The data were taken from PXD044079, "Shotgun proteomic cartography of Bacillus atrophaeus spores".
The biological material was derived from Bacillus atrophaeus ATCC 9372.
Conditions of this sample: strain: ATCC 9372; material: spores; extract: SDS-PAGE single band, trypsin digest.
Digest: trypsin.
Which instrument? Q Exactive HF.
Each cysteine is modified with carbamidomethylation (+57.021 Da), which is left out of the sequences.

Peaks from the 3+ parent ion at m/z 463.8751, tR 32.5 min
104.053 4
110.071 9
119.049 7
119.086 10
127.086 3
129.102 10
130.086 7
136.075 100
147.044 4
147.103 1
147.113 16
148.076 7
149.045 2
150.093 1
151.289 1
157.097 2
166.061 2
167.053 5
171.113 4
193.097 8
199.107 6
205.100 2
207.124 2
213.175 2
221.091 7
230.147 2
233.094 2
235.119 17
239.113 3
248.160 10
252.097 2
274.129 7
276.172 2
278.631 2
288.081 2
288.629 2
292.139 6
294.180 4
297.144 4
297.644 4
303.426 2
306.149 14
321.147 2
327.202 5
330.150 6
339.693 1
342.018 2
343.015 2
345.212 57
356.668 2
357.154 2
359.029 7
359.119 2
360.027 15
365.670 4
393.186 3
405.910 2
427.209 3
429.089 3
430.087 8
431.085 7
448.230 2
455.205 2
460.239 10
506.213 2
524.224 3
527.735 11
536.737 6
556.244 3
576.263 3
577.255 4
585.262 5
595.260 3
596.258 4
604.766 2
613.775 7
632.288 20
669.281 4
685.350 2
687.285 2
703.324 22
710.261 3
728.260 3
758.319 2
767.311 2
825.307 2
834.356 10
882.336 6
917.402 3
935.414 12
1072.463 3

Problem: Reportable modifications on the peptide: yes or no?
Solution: No, nothing to report.

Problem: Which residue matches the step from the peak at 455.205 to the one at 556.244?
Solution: A gap of 101.039 fits threonine (T), residue mass 101.048.

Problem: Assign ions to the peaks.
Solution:
mz,ion
147.113,y1 +K
248.160,y2 +T
345.212,y3 +P
460.239,y4 +D
632.288,y6 +GD
703.324,y7 +A
834.356,y8 +M
935.414,y9 +T
1072.463,y10 +H
536.737,y10++
585.262,y11++ +P
613.775,y12++ +G
221.091,b2 +YG
455.205,b4 +PH
556.244,b5 +T
278.631,b5++
687.285,b6 +M
758.319,b7 +A
129.102,y1-H2O
130.086,y1-NH3
230.147,y2-H2O
327.202,y3-H2O
917.402,y9-H2O
527.735,y10-H2O++
576.263,y11-H2O++
604.766,y12-H2O++
669.281,b6-H2O
193.097,a2
427.209,a4
171.113,int PT-CO
199.107,int PT
205.100,int TM-CO
207.124,int PH-CO
233.094,int TM
235.119,int PH
239.113,int HT
288.081,int GDD
292.139,int GPH
359.119,int AGDD
393.186,int GPHT
595.260,int PHTMAG
104.053,immonium M
110.071,immonium H
136.075,immonium Y

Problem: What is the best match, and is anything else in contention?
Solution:
- YGPHTMAGDDPTK (confident, 99%)

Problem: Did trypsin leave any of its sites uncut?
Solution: Count: 0.

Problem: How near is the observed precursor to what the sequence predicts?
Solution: That is an error of +0.3 ppm, since the calculated m/z is 463.8750.

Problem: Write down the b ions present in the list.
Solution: b2, b4, b5, b6 and b7.

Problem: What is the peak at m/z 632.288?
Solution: You are looking at y6 at m/z 632.288, which corresponds to the last 6 residues (GDDPTK), charge 1+.